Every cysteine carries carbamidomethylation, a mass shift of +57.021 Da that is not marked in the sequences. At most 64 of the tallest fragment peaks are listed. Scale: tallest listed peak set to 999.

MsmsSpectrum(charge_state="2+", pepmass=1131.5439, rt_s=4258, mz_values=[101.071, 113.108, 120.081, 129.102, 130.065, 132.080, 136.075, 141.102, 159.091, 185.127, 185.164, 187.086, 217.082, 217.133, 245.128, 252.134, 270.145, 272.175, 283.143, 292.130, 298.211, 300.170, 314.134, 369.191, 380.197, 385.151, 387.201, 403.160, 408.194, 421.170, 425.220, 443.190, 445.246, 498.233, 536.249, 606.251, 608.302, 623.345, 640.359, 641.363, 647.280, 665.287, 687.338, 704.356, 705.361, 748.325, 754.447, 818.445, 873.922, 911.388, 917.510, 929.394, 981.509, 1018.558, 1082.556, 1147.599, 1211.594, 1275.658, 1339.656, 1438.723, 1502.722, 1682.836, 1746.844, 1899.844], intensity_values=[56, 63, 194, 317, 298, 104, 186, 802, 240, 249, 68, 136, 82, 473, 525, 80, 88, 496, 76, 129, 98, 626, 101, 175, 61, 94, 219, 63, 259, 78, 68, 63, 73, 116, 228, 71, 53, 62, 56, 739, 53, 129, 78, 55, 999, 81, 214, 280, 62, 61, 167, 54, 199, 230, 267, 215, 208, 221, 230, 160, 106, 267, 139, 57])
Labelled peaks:
185.127 → y1
298.211 → y2
445.246 → y3
705.361 → y5
818.445 → y6
981.509 → y7
1082.556 → y8
1211.594 → y9
1339.656 → y10
1502.722 → y11
1746.844 → y13
873.922 → y13²⁺
300.170 → b2
387.201 → b3
641.363 → y5-CH4SO
754.447 → y6-CH4SO
917.510 → y7-CH4SO
1018.558 → y8-CH4SO
1147.599 → y9-CH4SO
1275.658 → y10-CH4SO
1438.723 → y11-CH4SO
1682.836 → y13-CH4SO
369.191 → b3-H2O
498.233 → b4-H2O
272.175 → a2
217.082 → int. SE
217.133 → int. PF-CO
245.128 → int. PF
292.130 → int. YQ
314.134 → int. SEP
385.151 → int. WSE-H2O
403.160 → int. WSE
408.194 → int. PFY
421.170 → int. YQE
536.249 → int. PFYQ
665.287 → int. PFYQE
101.071 → imm(Q)
120.081 → imm(F)
136.075 → imm(Y)
159.091 → imm(W)
Match: IWSEPFYQETYLPYM(ox)IR(+10)
Match probability: 99%
Mods: oxidation on M15 and a heavy SILAC label on R17 | Monoisotopic mass: 2261.0742 Da | Precursor error: -0.4 ppm | Explained intensity: 77% | Stretches of unproven order: I1-W2, P5-F6, P13-Y14

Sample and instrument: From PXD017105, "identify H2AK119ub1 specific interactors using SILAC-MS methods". The biological material was derived from Homo sapiens. Conditions of this sample: strain: HEK293T; material: nuclear extract pull-down; extract: mononucleosome pull-down, in-gel digest; bait: H2AK119ub1 mononucleosome and unmodified H2A mononucleosome mixed. Digestion of the proteins employed trypsin. Note that the data were acquired on Q Exactive with HCD fragmentation.